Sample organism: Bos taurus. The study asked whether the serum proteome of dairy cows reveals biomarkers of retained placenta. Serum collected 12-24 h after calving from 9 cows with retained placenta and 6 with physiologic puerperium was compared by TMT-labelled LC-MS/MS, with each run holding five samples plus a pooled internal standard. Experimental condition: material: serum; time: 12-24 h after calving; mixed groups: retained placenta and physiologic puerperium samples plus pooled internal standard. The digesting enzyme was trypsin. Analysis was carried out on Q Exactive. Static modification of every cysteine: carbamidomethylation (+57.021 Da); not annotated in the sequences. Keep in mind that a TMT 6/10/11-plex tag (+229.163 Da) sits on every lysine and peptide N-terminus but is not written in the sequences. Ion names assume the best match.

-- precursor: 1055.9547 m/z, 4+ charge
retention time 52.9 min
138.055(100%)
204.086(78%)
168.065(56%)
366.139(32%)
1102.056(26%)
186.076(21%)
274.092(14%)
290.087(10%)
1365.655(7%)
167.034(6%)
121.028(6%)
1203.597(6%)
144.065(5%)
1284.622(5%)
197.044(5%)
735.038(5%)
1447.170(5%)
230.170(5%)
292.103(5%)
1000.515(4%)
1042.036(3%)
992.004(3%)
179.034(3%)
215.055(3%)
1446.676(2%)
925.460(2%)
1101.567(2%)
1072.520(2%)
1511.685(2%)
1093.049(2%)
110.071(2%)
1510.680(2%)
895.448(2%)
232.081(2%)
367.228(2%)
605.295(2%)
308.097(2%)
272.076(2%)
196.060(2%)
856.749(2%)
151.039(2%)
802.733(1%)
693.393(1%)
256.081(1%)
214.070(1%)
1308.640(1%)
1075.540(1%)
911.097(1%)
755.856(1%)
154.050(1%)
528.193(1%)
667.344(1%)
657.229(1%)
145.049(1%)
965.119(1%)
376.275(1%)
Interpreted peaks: 376.28 is y1, 367.23 is b1, 925.46 is b6, 1072.52 is b7, 605.30 is b8++, 1308.64 is b9, 755.86 is b11++, 138.06 is HexNAc fragment, 144.07 is HexNAc fragment, 168.07 is HexNAc-2H2O, 186.08 is HexNAc-H2O, 204.09 is HexNAc, 274.09 is NeuAc-H2O, 290.09 is NeuGc-H2O, 292.10 is NeuAc, 308.10 is NeuGc, 366.14 is HexHexNAc, 528.19 is Hex2HexNAc, 657.23 is HexHexNAcNeuAc, 667.34 is Y0+++, 735.04 is Y1+++, 802.73 is Y2+++, 856.75 is Y3+++, 1000.52 is Y0++, 1102.06 is Y1++, 1203.60 is Y2++, 1284.62 is Y3++, 1365.66 is Y4++, 1446.68 is Y5++, 110.07 is H immonium, 230.17 is cleaved tag, 1447.17 is Y5++ 13C
Suggested sequence: HTEQAEFHVSDN[+2220.7674]K - 0.90
Mods: an N-glycan of composition HexNAc4Hex5NeuAc1NeuGc1 on N12
Molecular formula: C165[13C]8H272N28[15N]2O90
Error: +1.4 ppm
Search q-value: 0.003
Measured neutral mass: 4219.790 Da